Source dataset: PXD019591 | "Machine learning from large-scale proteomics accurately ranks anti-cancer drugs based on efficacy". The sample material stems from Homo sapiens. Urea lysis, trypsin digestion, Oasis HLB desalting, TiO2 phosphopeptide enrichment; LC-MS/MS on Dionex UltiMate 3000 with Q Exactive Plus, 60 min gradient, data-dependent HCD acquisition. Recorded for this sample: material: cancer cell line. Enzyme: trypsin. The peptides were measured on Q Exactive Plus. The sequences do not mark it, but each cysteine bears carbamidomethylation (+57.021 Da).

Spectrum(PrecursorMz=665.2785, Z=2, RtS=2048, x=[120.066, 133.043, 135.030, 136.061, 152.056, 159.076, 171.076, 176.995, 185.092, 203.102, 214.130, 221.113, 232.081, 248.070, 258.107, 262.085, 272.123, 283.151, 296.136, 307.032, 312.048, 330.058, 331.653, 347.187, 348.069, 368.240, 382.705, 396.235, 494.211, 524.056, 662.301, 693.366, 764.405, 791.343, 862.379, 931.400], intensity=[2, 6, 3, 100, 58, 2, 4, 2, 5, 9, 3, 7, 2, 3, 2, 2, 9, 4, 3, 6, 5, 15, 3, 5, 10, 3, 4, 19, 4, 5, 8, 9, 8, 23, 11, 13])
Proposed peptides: {"RGS[Phospho]LPAEASCTT": "99%"}
PTMs: phosphorylation on S3
Monoisotopic mass: 1328.5432 Da
Precursor error: -0.6 ppm
Explained intensity: 39%
Cleavages seen: 7 of 11
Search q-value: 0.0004
Protein: Isoform 2 of Synaptopodin (SYNPO, Q8N3V7-2)
Position in protein: 892-903
Assignments:
y1: 120.066
y2: 221.113
b2: 214.130
b4: 494.211
b6: 662.301
b6 2+: 331.653
b7: 791.343
b8: 862.379
y2-H2O: 203.102
b3-H3PO4: 283.151
b4-H3PO4: 396.235
b7-H3PO4: 693.366
b7-H3PO4 2+: 347.187
b8-H3PO4: 764.405
b8-H3PO4 2+: 382.705
b9-H2O: 931.400
int(AEA): 272.123
C(cam) immonium: 133.043